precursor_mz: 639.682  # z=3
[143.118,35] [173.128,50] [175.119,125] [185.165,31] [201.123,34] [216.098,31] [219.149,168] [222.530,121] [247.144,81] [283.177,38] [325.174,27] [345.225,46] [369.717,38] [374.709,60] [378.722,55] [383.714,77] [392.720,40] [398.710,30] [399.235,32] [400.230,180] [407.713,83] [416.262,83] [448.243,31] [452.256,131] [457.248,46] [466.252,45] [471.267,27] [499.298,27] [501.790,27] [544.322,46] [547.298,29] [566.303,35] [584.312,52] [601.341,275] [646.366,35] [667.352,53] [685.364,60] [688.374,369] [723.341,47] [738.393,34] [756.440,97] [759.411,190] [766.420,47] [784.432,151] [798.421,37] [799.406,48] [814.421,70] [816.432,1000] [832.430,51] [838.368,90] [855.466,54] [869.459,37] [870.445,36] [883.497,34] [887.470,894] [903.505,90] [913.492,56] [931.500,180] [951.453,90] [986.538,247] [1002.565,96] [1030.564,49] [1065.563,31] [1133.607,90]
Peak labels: y1 (175.119) | y3 (345.225) | y4 (416.262) | y5 (544.322) | y6 (601.341) | y7 (688.374) | y8 (759.411) | y9 (816.432) | y10 (887.470) | y11 (986.538) | y12 (1133.607) | b3 (400.230) | b5 (584.312) | b6 (685.364) | b7 (784.432) | b7++ (392.720) | b8 (931.500) | b8++ (466.252) | b9 (1030.564) | y4-NH3 (399.235) | y9-H2O (798.421) | y9-NH3 (799.406) | y10-H2O (869.459) | y10-NH3 (870.445) | b5-H2O (566.303) | b7-H2O (766.420) | b7-H2O++ (383.714) | b8-H2O (913.492) | b8-H2O++ (457.248) | a7 (756.440) | a8 (903.505) | internal TV-CO (173.128) | internal TV (201.123) | internal GAS (216.098) | internal VF-CO (219.149) | internal VF (247.144)
Shortlist:
  RKDPSTVFVAGASGQAGIR, near certain, 99%
Mods: none
Molecular formula: C82H137N27O26
Theoretical neutral mass: 1916.0228 Da
Intensity explained: 78%
From protein: NAD(P)-binding domain-containing protein (KK1_033192, A0A151RRZ0)
Residues: 97-115
Organism: Cajanus cajan

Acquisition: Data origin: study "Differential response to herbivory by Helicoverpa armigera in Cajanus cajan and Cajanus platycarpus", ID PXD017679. The sample was obtained from Cajanus cajan. The sample: material: leaf. The sample was digested using trypsin. Spectra from Q Exactive HF.